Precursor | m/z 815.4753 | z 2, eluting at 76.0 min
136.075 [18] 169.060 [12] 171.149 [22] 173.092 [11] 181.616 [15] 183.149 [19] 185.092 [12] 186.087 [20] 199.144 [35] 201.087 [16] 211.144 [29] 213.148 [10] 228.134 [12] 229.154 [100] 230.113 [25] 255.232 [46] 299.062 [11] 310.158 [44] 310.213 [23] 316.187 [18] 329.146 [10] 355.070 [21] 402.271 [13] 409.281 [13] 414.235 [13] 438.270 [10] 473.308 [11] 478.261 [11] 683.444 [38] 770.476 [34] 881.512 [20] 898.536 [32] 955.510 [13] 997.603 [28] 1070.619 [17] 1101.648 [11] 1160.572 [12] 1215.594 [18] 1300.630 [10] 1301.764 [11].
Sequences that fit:
- TQVSLLNELLTATVK [60%]
Ion assignments: 229.154 y2-NH3; 230.113 b2; 1301.764 y12; 1101.648 y10

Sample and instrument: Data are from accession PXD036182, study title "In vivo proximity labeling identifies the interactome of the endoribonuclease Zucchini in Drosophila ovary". Origin (species): Drosophila melanogaster. Conditions of this sample: material: ovary; extract: streptavidin-enriched biotinylated peptides. Proteins were digested with trypsin. Instrument and fragmentation method: Orbitrap Eclipse, HCD.